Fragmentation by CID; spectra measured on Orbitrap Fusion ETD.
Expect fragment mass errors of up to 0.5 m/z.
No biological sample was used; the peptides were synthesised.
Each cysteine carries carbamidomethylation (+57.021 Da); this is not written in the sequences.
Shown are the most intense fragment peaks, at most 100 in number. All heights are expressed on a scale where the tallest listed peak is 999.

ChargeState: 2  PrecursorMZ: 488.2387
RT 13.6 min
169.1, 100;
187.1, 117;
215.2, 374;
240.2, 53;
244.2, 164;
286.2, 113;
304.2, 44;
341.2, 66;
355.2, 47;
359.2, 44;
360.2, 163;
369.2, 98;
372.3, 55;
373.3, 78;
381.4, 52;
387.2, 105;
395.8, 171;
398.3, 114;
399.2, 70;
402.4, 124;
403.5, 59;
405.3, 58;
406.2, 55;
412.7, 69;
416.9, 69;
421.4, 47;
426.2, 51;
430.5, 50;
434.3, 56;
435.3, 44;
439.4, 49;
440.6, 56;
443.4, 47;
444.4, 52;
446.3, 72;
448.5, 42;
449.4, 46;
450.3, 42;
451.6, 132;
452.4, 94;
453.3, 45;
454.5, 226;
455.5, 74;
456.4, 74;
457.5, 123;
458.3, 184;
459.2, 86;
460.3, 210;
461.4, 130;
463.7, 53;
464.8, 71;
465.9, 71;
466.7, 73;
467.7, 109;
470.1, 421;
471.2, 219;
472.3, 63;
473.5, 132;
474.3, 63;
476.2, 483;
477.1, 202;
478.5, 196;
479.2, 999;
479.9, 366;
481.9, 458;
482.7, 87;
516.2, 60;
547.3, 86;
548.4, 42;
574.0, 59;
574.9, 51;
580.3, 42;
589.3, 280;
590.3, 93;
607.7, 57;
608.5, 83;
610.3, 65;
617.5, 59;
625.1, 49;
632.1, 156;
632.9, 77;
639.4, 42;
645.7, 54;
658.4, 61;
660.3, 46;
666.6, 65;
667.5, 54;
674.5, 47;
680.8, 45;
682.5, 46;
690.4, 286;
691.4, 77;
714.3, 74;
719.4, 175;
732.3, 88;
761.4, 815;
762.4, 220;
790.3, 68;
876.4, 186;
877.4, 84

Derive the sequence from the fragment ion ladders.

The precursor ion at m/z 488.2387 carries charge 2+, so its neutral mass is 974.463 Da.

With water plus a proton (19.018) as the starting point, the y ladder from the C-terminus reads:
y2 244.2: +225.2 = perhaps K/Q + P (order unknown)
y3 373.3: +129.1 = E
y4 460.3: +87.0 = S
y5 589.3: +129.0 = E
y6 690.4: +101.1 = T
y7 761.4: +71.0 = A
y8 876.4: +115.0 = D
MH+ - last y ion: 99.1 = V

Start at 1.007 (a proton) and follow the b series from the N-terminus:
b2 215.2: +214.2 = perhaps D + V, or L/I + T (order unknown)
b3 286.2: +71.0 = A
b4 387.2: +101.0 = T
b5 516.2: +129.0 = E
b7 732.3: +216.1 = perhaps D + T, or E + S (order unknown)
From the final b ion to the full peptide (MH+, water subtracted): 225.2 = perhaps K/Q + P (order unknown)

These steps get as far as VDATESE<gap 225.2>, leaving the gaps open.

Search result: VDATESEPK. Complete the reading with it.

225.2 Da is PK, whose residues add up to 225.148.
Total: 974.456 Da calculated, 974.463 Da from the precursor.

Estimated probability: 99%
Fragment annotation: 187.1 = a2 | 215.2 = b2 | 244.2 = y2 | 286.2 = b3 | 355.2 = y3-H2O | 369.2 = b4-H2O | 373.3 = y3 | 387.2 = b4 | 460.3 = y4 | 479.2 = p-H2O^2+ | 516.2 = b5 | 589.3 = y5 | 590.3 = y5 isotope | 690.4 = y6 | 691.4 = y6 isotope | 714.3 = b7-H2O | 732.3 = b7 | 761.4 = y7 | 762.4 = y7 isotope | 876.4 = y8 | 877.4 = y8 isotope